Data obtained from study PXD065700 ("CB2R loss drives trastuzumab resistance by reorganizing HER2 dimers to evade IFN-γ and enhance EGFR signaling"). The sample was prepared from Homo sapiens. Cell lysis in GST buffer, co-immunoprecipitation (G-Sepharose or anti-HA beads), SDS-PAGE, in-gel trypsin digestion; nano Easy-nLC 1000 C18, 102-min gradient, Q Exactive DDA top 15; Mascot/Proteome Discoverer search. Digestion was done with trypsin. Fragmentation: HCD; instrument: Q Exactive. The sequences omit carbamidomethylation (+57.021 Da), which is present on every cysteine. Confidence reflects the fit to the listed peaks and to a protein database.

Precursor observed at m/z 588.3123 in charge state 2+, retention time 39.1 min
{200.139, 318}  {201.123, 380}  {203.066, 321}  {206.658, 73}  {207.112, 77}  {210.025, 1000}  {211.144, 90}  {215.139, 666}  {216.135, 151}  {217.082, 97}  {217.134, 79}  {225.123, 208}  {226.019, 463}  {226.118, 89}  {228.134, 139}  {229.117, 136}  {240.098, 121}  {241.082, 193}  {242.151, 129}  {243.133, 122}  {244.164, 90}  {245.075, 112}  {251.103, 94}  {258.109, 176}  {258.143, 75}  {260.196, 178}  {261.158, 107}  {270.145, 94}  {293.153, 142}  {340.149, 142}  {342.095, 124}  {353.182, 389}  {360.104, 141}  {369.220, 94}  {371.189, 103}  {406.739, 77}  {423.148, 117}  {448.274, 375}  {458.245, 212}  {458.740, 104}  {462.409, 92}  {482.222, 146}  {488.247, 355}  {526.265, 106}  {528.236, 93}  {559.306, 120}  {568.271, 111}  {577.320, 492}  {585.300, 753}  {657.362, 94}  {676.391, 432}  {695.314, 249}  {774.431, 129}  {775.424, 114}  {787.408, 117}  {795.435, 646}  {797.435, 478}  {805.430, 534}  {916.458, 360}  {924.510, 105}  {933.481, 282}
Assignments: 260.20 is y2 +LK, 448.27 is y4 +ST, 577.32 is y5 +E, 676.39 is y6 +V, 805.43 is y7 +E, 933.48 is y8 +Q, 243.13 is b2 +EL, 371.19 is b3 +Q, 559.31 is y5-H2O, 787.41 is y7-H2O, 916.46 is y8-NH3, 458.25 is y8-H2O^2, 458.74 is y8-NH3^2, 225.12 is b2-H2O, 353.18 is b3-H2O, 482.22 is b4-H2O, 215.14 is a2
Top hit: ELQEVESTLK [near certain]
PTMs: none | Formula: C50H86N12O20 | Monoisotopic mass: 1174.6081 Da | Mass error: +1.6 ppm | Share of listed intensity explained: 36% | Backbone bonds with an ion: 6 of 9 | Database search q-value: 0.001 | Neutral mass: 1174.610 Da